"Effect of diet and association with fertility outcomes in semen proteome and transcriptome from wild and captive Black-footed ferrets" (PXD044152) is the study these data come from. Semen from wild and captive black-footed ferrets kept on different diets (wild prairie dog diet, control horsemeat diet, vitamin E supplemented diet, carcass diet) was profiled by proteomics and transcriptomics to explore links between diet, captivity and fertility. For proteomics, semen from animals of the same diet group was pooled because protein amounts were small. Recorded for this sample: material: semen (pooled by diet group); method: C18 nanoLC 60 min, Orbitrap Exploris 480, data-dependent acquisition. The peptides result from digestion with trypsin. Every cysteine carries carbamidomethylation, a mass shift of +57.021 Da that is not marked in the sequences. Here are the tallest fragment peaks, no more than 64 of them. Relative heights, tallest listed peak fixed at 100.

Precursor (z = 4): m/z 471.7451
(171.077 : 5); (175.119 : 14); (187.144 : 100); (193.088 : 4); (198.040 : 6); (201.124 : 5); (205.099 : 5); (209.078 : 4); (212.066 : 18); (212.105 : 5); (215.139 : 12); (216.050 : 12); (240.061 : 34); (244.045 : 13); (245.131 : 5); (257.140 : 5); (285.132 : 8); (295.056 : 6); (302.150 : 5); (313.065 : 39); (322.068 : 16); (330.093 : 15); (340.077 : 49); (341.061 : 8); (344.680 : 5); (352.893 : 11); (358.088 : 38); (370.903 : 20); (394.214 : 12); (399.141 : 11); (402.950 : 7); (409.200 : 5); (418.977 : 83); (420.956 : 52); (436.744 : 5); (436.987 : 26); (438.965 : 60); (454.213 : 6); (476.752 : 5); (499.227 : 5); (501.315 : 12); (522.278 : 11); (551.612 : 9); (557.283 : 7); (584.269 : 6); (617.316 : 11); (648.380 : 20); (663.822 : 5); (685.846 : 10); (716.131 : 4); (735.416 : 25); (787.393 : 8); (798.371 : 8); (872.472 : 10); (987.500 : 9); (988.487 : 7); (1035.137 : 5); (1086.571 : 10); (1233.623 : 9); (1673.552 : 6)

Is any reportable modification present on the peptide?
No modifications to list.

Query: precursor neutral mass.
The calculation (m/z − 1.00728) × 4 returns 1882.951 Da.

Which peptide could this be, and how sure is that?
TIPAMHFVDHSFQVVR (confidence 99%)

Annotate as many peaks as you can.
175.119 -> y1, 187.144 -> a2, 215.139 -> b2, 436.744 -> y7^2, 499.227 -> HFVD internal, 501.315 -> y4, 557.283 -> y14^3, 584.269 -> PAMHF internal, 617.316 -> y10^2, 648.380 -> y5, 685.846 -> y11^2, 735.416 -> y6, 872.472 -> y7, 987.500 -> y8, 1086.571 -> y9, 1233.623 -> y10

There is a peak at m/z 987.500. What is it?
The peak at m/z 987.500 is the ion y8, which here means the last 8 residues (DHSFQVVR), charge 1+.

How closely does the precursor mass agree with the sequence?
Calculated m/z: 471.7451; error: 0.0 ppm.

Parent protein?
Zona pellucida binding protein 2 (ZPBP2, M3YU46, Mustela putorius), residues 258 to 273.

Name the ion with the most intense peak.
You are looking at a2 at m/z 187.144, which corresponds to the first 2 residues (TI), charge 1+, minus CO.